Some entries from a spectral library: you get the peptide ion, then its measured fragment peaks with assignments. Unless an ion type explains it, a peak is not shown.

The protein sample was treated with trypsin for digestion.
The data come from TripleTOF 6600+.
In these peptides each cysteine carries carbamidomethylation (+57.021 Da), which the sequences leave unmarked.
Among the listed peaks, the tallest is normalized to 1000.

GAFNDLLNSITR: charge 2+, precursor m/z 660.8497
  120.0808 = 551 immonium F
  227.1747 = 50 LL internal
  228.1315 = 100 LN internal
  259.1418 = 50 y2-NH3+
  262.1198 = 151 FN internal
  276.1323 = 50 b3+
  276.1720 = 100 y2+
  389.2474 = 100 y3+
  476.2792 = 201 y4+
  488.1746 = 251 b5-NH3+
  505.2017 = 201 b5+
  573.2968 = 100 y5-NH3+
  590.3295 = 504 y5+
  596.8175 = 151 y10++
  601.2604 = 351 b6-NH3+
  652.3293 = 151 precursor-NH3++
  703.4072 = 918 y6+
  713.3745 = 151 b7-H2O+
  799.4629 = 100 y7-NH3+
  816.4958 = 700 y7+
  931.5156 = 501 y8+
  932.4454 = 100 b9+
  1045.5531 = 1000 y9+
  1192.6366 = 151 y10+
Estimated probability: 99%

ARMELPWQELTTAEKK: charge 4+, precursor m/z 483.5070
  275.2106 = 287 y2+
  349.6920 = 143 b6++
  444.2327 = 215 y11+++
  488.2324 = 506 b4+
  515.7744 = 240 y9-NH3++
  576.3253 = 287 y5+
  601.3049 = 1000 b5+
  608.8081 = 215 y10-NH3++
  617.3268 = 143 y10++
  677.3798 = 358 y6+
  698.3760 = 143 b6+
  790.4695 = 61 y7+
  919.5150 = 143 y8+
  1330.7115 = 215 y11+
Estimated probability: 99%

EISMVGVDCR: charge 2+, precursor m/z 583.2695
  215.1404 = 168 a2+
  225.1248 = 66 b2-H2O+
  243.1333 = 109 b2+
  312.1499 = 131 b3-H2O+
  330.1669 = 66 b3+
  335.1497 = 121 y2+
  443.1977 = 88 b4-H2O+
  450.1786 = 116 y3+
  542.2648 = 153 b5-H2O+
  549.2503 = 131 y4+
  560.2698 = 88 b5+
  606.2684 = 1000 y5+
  705.3323 = 286 y6+
  819.3588 = 44 y7-NH3+
  836.3790 = 88 y7+
  923.4041 = 575 y8+
Estimated probability: 99%

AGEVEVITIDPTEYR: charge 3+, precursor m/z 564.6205
  102.0532 = 43 immonium E
  258.1060 = 129 b3+
  338.1790 = 129 y2+
  486.2122 = 257 b5+
  585.2808 = 217 b6+
  665.3315 = 322 y5+
  668.3309 = 172 y11++
  698.3687 = 172 b7+
  780.3478 = 1000 y6+
  781.4156 = 169 b8-H2O+
  799.4218 = 86 b8+
  893.4420 = 301 y7+
  976.4823 = 86 y8-H2O+
  994.4857 = 215 y8+
Estimated probability: 99%